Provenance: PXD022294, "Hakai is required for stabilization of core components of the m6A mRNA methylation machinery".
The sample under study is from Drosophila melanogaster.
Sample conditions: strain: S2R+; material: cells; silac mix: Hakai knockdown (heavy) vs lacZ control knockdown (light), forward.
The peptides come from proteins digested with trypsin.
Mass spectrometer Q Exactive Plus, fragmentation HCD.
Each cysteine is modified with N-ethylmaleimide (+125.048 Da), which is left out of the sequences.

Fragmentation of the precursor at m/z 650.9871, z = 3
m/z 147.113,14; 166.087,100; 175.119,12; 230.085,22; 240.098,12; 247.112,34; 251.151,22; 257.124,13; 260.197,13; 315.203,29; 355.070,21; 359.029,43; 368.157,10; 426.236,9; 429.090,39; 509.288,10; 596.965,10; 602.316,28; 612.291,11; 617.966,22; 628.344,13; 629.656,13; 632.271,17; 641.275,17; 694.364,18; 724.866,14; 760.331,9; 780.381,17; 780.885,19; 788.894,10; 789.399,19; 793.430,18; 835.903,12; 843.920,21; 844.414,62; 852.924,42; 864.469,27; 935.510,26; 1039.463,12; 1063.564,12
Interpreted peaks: 147.11: y1 +K; 315.20: y3 +PA; 694.36: y6 +NHQ; 793.43: y7 +V; 864.47: y8 +A; 935.51: y9 +A; 1063.56: y10 +Q; 724.87: y13 2+ +EQQ; 788.89: y14 2+ +Q; 852.92: y15 2+ +Q; 617.97: y16 3+ +M(ox); 247.11: b2 +VM(ox); 632.27: b5 +QQE; 760.33: b6 +Q; 426.24: y4-NH3; 780.38: y14-NH3 2+; 843.92: y15-H2O 2+; 844.41: y15-NH3 2+; 629.66: prec-CH4SO 3+; 257.12: QQ internal; 780.89: y14-NH3 2+ isotope
Best match: VM(ox)QQEQQQAAVNHQPAK (99%)
Mods: oxidation on M2 | Molecular formula: C80H131N27O28S | Monoisotopic mass: 1949.9378 Da | Precursor mass error: +0.9 ppm | Observed mass: 1949.939 Da | Order not shown by the fragments: N12-Q14, P15-A16